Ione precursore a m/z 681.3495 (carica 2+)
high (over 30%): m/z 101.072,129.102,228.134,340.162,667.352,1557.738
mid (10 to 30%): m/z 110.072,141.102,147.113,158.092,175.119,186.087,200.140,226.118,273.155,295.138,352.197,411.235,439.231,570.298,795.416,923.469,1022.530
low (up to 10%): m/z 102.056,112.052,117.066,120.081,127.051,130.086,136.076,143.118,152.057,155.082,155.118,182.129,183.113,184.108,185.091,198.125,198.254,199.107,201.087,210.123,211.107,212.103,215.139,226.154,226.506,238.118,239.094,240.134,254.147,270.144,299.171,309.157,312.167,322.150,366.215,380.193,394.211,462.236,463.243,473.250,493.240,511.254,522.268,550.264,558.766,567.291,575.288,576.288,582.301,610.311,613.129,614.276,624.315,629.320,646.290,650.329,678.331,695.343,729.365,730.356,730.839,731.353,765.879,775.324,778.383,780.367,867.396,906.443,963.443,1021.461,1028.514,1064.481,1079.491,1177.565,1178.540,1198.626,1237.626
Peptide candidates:
- [Carbamidomethyl]-GPQVQQPPPSNR: 70%
Assignments: 667.352 y6, 101.072 immonium Q, 340.162 b3, 175.119 y1, 439.231 b4, 923.469 y8, 570.298 y5, 795.416 y7, 158.092 y1-NH3, 1022.530 y9, 411.235 a4, 778.383 y7-NH3, 906.443 y8-NH3, 184.108 a2, 567.291 b5, 212.103 b2, 550.264 b5-NH3, 473.250 y4, 312.167 a3, 650.329 y6-NH3, 695.343 b6, 322.150 b3-H2O, 493.240 int. PPPSN, 678.331 b6-NH3, 462.236 y8++

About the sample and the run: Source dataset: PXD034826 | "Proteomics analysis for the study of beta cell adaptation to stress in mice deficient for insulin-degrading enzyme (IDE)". The material is from Mus musculus. Conditions of this sample: strain: NOD; material: pancreatic islets. Cleaved with trypsin. The spectra were recorded on timsTOF. The peak lists were processed by MaxQuant, which moves fragments of known charge to their 1+ m/z.